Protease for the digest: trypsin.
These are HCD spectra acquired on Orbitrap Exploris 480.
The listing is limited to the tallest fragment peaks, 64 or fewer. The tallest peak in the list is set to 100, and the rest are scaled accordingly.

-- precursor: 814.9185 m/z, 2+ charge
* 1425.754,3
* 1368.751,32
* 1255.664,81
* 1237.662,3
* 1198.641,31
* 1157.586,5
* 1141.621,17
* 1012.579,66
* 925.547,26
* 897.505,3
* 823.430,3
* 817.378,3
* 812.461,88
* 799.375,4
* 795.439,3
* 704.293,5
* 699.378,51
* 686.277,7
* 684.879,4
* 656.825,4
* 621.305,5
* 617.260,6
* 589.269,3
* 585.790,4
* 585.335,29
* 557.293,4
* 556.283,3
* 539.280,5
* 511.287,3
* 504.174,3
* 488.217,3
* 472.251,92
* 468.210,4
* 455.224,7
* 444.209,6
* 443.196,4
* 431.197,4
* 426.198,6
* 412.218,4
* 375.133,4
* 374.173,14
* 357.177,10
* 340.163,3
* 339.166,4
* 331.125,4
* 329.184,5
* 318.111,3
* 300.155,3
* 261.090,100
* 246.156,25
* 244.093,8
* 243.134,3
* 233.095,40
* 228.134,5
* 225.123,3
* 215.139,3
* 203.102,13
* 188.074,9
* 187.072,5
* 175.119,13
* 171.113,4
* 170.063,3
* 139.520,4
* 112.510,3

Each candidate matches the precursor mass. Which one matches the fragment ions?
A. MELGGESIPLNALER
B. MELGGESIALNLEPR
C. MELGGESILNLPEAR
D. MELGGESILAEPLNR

C
Matched b and y fragment ions: 16 for A, 16 for B, 21 for C and 17 for D.

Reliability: near certain, 99%
Interpreted peaks: 171.113 is internal LG; 175.119 is y1; 187.072 is internal GE; 215.139 is internal EL-CO; 225.123 is internal EL-H2O; 228.134 is internal LN; 233.095 is a2; 243.134 is internal EL; 244.093 is internal GGE; 246.156 is y2; 261.090 is b2; 300.155 is internal ELG; 331.125 is internal GGES; 357.177 is internal ELGG; 374.173 is b3; 431.197 is b4; 455.224 is y4-NH3; 472.251 is y4; 488.217 is b5; 585.335 is y5; 589.269 is a6; 617.260 is b6; 684.879 is y13(2+); 686.277 is b7-H2O; 699.378 is y6; 704.293 is b7; 795.439 is y7-NH3; 812.461 is y7; 817.378 is b8; 925.547 is y8; 1012.579 is y9; 1141.621 is y10; 1157.586 is b11; 1198.641 is y11; 1237.662 is y12-H2O; 1255.664 is y12; 1368.751 is y13